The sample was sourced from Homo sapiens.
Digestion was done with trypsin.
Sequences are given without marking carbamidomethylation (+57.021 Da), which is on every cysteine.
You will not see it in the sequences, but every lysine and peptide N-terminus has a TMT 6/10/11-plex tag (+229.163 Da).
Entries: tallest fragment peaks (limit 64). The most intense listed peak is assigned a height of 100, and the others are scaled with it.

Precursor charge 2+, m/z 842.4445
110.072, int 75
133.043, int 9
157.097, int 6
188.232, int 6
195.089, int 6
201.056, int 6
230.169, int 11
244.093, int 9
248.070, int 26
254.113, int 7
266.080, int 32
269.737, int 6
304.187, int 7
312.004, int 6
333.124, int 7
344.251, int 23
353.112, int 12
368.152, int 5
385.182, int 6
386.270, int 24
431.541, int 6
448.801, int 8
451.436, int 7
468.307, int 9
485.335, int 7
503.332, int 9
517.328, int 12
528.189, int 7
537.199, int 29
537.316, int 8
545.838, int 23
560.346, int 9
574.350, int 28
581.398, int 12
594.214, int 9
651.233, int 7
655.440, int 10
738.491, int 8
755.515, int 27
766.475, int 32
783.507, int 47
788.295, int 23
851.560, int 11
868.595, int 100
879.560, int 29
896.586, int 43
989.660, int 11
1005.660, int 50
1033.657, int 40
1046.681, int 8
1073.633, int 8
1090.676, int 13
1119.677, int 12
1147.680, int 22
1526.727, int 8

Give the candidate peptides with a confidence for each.
1. RVLGQLHGGPSSCS (0.99)

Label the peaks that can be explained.
- 266.080: y2
- 353.112: y3
- 537.199: y5
- 594.214: y6
- 651.233: y7
- 788.295: y8
- 386.270: b1
- 485.335: b2
- 655.440: b4
- 783.507: b5
- 896.586: b6
- 1033.657: b7
- 517.328: b7^2+
- 1090.676: b8
- 545.838: b8^2+
- 1147.680: b9
- 574.350: b9^2+
- 248.070: y2-H2O
- 468.307: b2-NH3
- 581.398: b3-NH3
- 766.475: b5-NH3
- 879.560: b6-NH3
- 1073.633: b8-NH3
- 537.316: b8-NH3^2+
- 868.595: a6
- 195.089: internal HG
- 110.072: Imm-H
- 133.043: Imm-C(cam)
- 230.169: tag ion

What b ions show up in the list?
b1, b2, b4, b5, b6, b7, b8 and b9.